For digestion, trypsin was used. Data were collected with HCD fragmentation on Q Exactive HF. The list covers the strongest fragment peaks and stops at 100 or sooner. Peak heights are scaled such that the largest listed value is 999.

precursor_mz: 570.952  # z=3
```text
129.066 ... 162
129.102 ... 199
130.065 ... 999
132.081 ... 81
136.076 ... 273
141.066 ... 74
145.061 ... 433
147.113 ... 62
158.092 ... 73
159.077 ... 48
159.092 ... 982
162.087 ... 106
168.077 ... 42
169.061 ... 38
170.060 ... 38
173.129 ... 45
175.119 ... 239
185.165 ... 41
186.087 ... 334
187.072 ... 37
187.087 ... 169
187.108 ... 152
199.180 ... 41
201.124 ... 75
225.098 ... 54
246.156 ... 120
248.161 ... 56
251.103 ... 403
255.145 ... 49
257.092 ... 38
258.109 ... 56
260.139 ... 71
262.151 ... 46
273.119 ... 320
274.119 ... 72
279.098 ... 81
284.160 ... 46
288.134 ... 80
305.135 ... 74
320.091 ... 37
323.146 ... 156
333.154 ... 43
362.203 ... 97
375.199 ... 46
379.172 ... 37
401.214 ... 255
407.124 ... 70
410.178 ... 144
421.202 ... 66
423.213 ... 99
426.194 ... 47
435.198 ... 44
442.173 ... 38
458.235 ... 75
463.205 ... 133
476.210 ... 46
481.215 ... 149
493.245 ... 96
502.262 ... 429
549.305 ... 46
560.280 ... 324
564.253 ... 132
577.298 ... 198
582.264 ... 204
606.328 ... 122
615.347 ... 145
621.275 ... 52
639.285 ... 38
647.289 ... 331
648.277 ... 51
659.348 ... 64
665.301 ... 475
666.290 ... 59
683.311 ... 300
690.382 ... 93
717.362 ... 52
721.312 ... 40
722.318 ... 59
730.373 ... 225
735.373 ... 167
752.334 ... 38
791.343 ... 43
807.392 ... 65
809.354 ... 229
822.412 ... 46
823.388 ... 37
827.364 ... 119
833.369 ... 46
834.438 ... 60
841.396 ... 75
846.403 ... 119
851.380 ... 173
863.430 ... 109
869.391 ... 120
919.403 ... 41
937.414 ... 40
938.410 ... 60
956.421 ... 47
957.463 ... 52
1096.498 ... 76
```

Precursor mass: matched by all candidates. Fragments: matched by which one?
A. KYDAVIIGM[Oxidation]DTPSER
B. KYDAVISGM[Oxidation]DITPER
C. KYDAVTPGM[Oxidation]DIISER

B - KYDAVISGM[Oxidation]DITPER.

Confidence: confident, 99%
Assignments: {"immonium Y": 136.076, "y1-NH3+": 158.092, "y1+": 175.119, "y3+": 401.214, "y4+": 502.262, "a5+": 549.305, "b5+": 577.298, "y5+": 615.347, "b6+": 690.382, "y6+": 730.373, "b8+": 834.438, "y9-CH4SO+": 957.463, "b10+": 1096.498}